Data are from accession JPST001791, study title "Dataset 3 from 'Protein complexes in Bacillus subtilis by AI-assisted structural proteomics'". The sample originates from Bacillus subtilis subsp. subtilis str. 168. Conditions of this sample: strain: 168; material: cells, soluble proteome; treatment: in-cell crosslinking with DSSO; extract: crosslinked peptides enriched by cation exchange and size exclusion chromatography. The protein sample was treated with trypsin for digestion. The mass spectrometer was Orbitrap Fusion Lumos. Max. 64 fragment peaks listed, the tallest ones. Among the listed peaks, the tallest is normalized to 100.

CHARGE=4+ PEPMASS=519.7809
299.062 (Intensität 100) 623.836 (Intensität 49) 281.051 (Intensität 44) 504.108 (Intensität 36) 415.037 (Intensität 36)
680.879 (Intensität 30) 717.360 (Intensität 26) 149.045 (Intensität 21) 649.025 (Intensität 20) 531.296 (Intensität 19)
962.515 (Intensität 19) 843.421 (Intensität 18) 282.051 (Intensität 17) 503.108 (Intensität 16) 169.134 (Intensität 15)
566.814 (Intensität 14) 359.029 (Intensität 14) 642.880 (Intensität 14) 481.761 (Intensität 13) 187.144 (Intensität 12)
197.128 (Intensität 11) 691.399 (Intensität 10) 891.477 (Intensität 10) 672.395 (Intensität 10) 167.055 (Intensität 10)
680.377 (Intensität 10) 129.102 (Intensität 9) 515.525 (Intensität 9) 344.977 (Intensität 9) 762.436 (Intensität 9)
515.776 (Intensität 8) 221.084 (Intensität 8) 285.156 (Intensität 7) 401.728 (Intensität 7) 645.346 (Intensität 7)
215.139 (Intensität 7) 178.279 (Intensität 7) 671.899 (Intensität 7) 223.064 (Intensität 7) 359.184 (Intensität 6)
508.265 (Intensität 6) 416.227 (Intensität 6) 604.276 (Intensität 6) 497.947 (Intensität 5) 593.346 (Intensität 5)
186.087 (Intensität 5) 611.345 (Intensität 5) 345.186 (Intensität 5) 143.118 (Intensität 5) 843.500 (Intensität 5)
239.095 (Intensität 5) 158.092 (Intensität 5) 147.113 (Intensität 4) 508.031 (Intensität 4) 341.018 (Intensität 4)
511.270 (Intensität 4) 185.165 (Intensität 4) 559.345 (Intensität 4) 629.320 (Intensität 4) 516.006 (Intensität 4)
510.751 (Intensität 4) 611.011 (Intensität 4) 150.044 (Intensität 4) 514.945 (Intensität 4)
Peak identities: 147.113 (y1) | 691.399 (y6) | 762.436 (y7) | 891.477 (y8) | 962.515 (y9) | 481.761 (y9++) | 531.296 (y10++) | 566.814 (y11++) | 623.836 (y12++) | 416.227 (y12+++) | 680.377 (y13++) | 611.011 (y17+++) | 649.025 (y18+++) | 604.276 (b5) | 717.360 (b6) | 359.184 (b6++) | 508.265 (b9++) | 129.102 (y1-H2O) | 515.525 (prec-NH3++++) | 285.156 (int NAV) | 515.776 (prec-NH3++++ iso1) | 611.345 (y17+++ iso1)
Rank 1: MNKTELINAVAEASELSKK (confidence 0.99)
PTMs: none
Elemental formula: C88H154N24O31S
Theoretical neutral mass: 2075.0933 Da
Mass error: +0.6 ppm
Explained intensity: 33%
Backbone bonds with an ion: 12 of 18
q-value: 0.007
Organism: Bacillus subtilis
Measured neutral mass: 2075.094 Da
Order not shown by the fragments: K3-E5, S14-K18